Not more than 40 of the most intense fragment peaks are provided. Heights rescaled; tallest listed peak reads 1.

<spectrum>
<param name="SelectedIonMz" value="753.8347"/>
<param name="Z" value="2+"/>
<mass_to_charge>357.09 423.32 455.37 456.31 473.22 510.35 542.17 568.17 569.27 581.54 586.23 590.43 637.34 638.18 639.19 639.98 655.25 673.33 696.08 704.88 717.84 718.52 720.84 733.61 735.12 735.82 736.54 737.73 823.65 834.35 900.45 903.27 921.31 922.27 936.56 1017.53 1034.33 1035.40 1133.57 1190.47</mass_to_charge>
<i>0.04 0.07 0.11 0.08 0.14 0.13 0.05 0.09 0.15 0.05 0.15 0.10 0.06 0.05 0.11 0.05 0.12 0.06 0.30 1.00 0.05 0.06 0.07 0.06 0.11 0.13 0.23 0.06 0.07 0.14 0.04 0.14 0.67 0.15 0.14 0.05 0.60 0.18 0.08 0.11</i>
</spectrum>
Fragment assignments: 423.32 -> y3, 834.35 -> y6, 921.31 -> y7, 1034.33 -> y8, 1190.47 -> y10, 473.22 -> b5, 586.23 -> b6, 673.33 -> b7, 736.54 -> y6-98, 903.27 -> y7-18, 936.56 -> y8-98, 1017.53 -> y8-17, 357.09 -> b4-17, 568.17 -> b6-18, 569.27 -> b6-17, 655.25 -> b7-18, 900.45 -> b9-17, 590.43 -> y4 or y11-98^2, 639.19 -> y5-98 or y11^2, 704.88 -> precursor-98^2, 737.73 -> y6-98 isotope, 922.27 -> y7 isotope
Best candidate: DNSGVLSPFS[Phospho]FTR (probable); else DNSGVLSPFSFT[Phospho]R (outside chance); else DNSGVLS[Phospho]PFSFTR (outside chance)
The peaks do not settle the modification site.
Error: -0.2 ppm
Matched intensity: 72%
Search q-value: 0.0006
Protein: Cinnamyl alcohol dehydrogenase 8 (CAD8, Q02972)
Neutral mass: 1505.655 Da

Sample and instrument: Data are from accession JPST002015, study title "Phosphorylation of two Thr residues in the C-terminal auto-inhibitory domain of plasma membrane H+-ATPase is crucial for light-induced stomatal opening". Biological source: Arabidopsis thaliana. Sample details: material: guard cell protoplasts; extract: phosphopeptides (HAMMOC enrichment). The enzyme used for digestion was trypsin. Spectra from LTQ Orbitrap. The fragment scans are low resolution (about ±0.5 m/z).